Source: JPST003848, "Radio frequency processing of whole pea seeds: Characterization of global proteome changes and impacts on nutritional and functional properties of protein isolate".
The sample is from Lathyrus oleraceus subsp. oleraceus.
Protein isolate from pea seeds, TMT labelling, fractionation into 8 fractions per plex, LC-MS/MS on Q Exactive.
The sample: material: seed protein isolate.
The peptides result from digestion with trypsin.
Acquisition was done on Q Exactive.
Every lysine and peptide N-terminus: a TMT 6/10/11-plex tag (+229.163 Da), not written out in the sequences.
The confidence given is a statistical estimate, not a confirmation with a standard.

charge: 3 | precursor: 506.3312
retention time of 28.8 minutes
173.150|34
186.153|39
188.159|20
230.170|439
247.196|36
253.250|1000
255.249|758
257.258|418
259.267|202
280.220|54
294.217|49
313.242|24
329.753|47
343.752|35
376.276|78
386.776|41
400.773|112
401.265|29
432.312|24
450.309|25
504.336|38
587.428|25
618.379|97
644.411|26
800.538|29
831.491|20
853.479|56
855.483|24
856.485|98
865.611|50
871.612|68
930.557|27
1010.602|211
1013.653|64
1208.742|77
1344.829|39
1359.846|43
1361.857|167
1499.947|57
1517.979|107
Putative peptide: KVNVNQK (90%)
Mods: only the fixed ones; Calculated monoisotopic mass: 1515.9705 Da; Error: +0.8 ppm; Explained intensity: 22%; Backbone bonds with an ion: 6 of 6; Precursor neutral mass: 1515.972 Da
Fragment annotation: 376.276 (y(1) +K) | 504.336 (y(2) +Q) | 618.379 (y(3) +N) | 831.491 (y(5) +NV) | 930.557 (y(6) +V) | 587.428 (b(1) +K) | 294.217 (b(1)^2+) | 343.752 (b(2)^2+ +V) | 800.538 (b(3) +N) | 400.773 (b(3)^2+) | 450.309 (b(4)^2+ +V) | 1013.653 (b(5) +N) | 230.170 (tag ion)